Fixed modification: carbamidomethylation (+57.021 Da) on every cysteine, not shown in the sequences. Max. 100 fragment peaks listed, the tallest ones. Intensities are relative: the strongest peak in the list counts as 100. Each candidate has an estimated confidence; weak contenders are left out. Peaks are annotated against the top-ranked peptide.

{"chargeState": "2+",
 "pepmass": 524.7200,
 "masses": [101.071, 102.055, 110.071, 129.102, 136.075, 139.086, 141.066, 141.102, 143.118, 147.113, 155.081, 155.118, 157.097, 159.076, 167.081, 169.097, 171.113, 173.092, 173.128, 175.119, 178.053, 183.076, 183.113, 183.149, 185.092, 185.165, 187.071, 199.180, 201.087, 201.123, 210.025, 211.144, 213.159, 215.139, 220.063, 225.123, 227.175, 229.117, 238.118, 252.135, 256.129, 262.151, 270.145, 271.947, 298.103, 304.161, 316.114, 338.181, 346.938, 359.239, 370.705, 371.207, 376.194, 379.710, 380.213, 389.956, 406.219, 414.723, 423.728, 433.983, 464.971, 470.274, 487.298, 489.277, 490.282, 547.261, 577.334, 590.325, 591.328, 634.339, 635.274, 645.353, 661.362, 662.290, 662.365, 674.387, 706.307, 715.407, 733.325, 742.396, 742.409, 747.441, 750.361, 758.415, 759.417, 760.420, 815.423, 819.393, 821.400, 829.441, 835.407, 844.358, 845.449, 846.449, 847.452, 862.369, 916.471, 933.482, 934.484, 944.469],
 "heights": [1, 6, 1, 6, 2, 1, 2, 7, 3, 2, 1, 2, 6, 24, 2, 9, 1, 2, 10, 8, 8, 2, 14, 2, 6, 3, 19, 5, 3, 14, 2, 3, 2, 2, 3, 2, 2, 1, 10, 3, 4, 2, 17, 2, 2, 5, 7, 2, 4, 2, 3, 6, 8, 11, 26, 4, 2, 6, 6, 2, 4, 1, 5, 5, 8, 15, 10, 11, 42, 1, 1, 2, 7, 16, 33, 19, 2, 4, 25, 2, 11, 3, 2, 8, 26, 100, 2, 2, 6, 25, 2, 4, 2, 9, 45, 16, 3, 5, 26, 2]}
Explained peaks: [(175.119, "y1 +R"), (304.161, "y2 +E"), (547.261, "y4 +GW"), (662.290, "y5 +D"), (733.325, "y6 +A"), (862.369, "y7 +E"), (187.071, "b2 +DA"), (316.114, "b3 +E"), (844.358, "y7-H2O"), (298.103, "b3-H2O"), (159.076, "a2"), (102.055, "E immonium")]
Peptide candidates:
#1 DAEADGWER (high, 99%)
Molecular formula: C43H61N13O18
Calculated mass: 1047.4258 Da
Intensity explained: 17%
Bonds covered: 6 of 8
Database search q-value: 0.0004
Order taken from the database: D1-A2, G6-W7

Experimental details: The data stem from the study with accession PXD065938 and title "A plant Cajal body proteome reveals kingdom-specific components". Sample from Nicotiana benthamiana. Sample details: material: leaf nuclear fractions and isolated Cajal bodies; extract: fluorescence-activated sorted nuclei and particles, crosslink reversed; method: label-free, Orbitrap Exploris 480, top20 HCD; pooled peak list. Digestion: trypsin. The peak lists were processed by MaxQuant, which moves fragments of known charge to their 1+ m/z.